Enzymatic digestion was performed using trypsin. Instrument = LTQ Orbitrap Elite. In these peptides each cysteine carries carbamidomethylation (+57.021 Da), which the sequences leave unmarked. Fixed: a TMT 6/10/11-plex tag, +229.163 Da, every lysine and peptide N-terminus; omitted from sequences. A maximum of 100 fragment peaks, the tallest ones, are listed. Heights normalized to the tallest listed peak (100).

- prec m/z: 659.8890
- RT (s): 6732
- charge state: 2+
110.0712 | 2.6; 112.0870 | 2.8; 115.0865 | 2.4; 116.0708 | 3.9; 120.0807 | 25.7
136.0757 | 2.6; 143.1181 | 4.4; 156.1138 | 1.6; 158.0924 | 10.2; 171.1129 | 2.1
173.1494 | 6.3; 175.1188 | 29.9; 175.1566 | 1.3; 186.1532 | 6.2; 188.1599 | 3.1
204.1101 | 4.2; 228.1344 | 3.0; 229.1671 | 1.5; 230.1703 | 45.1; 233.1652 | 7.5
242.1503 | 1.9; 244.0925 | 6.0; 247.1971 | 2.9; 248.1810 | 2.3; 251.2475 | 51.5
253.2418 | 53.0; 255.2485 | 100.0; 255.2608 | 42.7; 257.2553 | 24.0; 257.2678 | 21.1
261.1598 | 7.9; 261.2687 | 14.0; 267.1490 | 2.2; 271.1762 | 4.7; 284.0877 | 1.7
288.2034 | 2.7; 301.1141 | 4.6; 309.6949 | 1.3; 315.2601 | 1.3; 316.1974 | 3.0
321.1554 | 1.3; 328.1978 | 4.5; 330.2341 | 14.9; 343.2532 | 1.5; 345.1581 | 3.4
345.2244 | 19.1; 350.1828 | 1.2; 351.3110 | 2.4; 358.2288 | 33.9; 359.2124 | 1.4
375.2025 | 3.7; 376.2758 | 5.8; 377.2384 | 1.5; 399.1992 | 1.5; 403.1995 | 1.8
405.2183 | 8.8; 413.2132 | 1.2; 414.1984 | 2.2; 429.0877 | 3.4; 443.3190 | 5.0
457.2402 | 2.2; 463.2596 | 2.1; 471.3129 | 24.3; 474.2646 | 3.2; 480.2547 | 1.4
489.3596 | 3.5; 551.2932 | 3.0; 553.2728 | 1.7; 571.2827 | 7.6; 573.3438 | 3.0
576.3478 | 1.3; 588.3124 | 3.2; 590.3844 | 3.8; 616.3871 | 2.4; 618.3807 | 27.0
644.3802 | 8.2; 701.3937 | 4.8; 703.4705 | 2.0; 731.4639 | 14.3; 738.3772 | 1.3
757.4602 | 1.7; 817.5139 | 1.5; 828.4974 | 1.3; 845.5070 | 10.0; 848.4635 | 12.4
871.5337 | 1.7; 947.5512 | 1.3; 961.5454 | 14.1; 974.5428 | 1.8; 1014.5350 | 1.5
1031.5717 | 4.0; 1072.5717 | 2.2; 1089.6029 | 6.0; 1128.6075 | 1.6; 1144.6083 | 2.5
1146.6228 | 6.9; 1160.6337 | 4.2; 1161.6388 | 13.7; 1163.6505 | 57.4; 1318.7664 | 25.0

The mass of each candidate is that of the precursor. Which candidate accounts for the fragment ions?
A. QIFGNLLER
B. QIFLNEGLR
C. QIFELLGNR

QIFLNEGLR, listed as B. Count the b and y ions that match: 8 for A, 15 for B and 7 for C.

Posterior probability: 99%
Interpreted peaks: y1 (175.1188), y2 (288.2034), y3 (345.2244), y4 (474.2646), y5 (588.3124), y6 (701.3937), y7 (848.4635), y8 (961.5454), b1 (358.2288), b2 (471.3129), b3 (618.3807), b4 (731.4639), b5 (845.5070), b6 (974.5428), b7 (1031.5717), y1-NH3 (158.0924), y2-NH3 (271.1762), y3-NH3 (328.1978), y4-NH3 (457.2402), y5-NH3 (571.2827), a1 (330.2341), a2 (443.3190), a3 (590.3844), a4 (703.4705), a5 (817.5139), precursor (1318.7664), int NEG (301.1141), int FLN (375.2025), int LNEG (414.1984), R-NH3 immonium (112.0870), F immonium (120.0807), intact tag (230.1703)